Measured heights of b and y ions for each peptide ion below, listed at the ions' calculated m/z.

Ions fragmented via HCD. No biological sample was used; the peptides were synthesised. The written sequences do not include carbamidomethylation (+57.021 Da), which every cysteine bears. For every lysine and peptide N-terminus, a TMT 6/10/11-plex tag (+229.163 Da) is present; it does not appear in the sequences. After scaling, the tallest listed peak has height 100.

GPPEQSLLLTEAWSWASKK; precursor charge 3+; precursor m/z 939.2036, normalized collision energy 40
287.192,39 <b1>
376.276,55 <y1>
384.244,15 <b2>
410.786,6 <y3^2+>
446.305,9 <y4^2+>
539.345,18 <y5^2+>
610.340,37 <b4>
675.900,14 <y7^2+>
711.419,8 <y8^2+>
733.534,10 <y2>
738.398,29 <b5>
820.566,42 <y3>
825.430,59 <b6>
891.603,43 <y4>
938.514,100 <b7>
1051.599,48 <b8>
1077.682,31 <y5>
1164.714,59 <y6>
1265.730,8 <b10>
1350.793,21 <y7>
1394.773,10 <b11>
1421.831,15 <y8>

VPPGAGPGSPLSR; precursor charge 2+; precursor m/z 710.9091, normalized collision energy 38
175.119,10 <y1>
262.151,2 <y2>
329.239,100 <b1>
357.201,3 <y7^2+>
385.711,2 <y8^2+>
426.291,4 <b2>
472.288,8 <y4>
498.267,38 <y11^2+>
546.793,97 <y12^2+>
559.320,2 <y5>
580.366,1 <b4>
616.341,2 <y6>
651.403,2 <b5>
708.424,4 <b6>
713.394,10 <y7>
770.416,11 <y8>
841.453,5 <y9>
898.474,16 <y10>
949.530,2 <b9>
995.527,19 <y11>
1092.580,78 <y12>

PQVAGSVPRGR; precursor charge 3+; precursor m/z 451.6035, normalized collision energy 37
175.119,72 <y1>
232.140,14 <y2>
243.151,15 <y4^2+>
292.685,6 <y5^2+>
336.201,5 <y6^2+>
364.712,5 <y7^2+>
400.230,16 <y8^2+>
449.764,11 <y9^2+>
455.282,100 <b2>
485.294,38 <y4>
513.794,8 <y10^2+>
554.350,65 <b3>
584.363,6 <y5>
625.387,22 <b4>
671.395,17 <y6>
682.409,43 <b5>
728.416,31 <y7>
769.441,45 <b6>
799.453,38 <y8>
868.509,6 <b7>
898.522,20 <y9>
1026.580,9 <y10>